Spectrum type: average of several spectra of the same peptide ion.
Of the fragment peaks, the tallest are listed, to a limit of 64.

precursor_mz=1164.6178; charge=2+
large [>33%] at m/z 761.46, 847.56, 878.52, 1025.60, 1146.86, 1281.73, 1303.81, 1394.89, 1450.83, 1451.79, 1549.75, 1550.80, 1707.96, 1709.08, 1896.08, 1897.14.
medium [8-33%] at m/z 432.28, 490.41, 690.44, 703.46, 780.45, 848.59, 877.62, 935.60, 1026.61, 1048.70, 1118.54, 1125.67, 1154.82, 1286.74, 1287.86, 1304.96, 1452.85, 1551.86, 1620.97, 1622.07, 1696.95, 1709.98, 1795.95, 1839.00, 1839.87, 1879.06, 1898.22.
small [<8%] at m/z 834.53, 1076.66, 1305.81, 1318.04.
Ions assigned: {"432.28": "y4", "490.41": "b2", "690.44": "b4-H2O", "703.46": "y7", "761.46": "b5-H2O", "847.56": "y9", "848.59": "y9 iso1", "878.52": "b6", "1025.60": "b7", "1026.61": "b7 iso1", "1125.67": "a8", "1281.73": "b9", "1286.74": "y13-NH3", "1287.86": "y13-NH3 iso1", "1303.81": "y13", "1304.96": "y13 iso1", "1394.89": "b10", "1450.83": "y14", "1451.79": "y14 iso1", "1549.75": "y15", "1550.80": "b12-H2O", "1620.97": "y16", "1622.07": "y16 iso1", "1696.95": "b14", "1707.96": "y17", "1709.08": "y17 iso1", "1795.95": "b15", "1839.00": "y18", "1839.87": "y18 iso1", "1879.06": "b16-H2O", "1896.08": "y19"}
Putative peptide: (itraq8)-QGMSAVFQQLSSGAVTSGLR
Confidence: near certain, 99%
Not ruled out: none in contention
Formula: C92[13C]7H166N29[15N]O32S | Monoisotopic mass: 2327.2210 Da | Matched intensity: 75% | Taxon: Arabidopsis thaliana

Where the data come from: The sample analysed here came from Arabidopsis thaliana. The experiment used CID for fragmentation. Fragment tolerance: 0.5 m/z.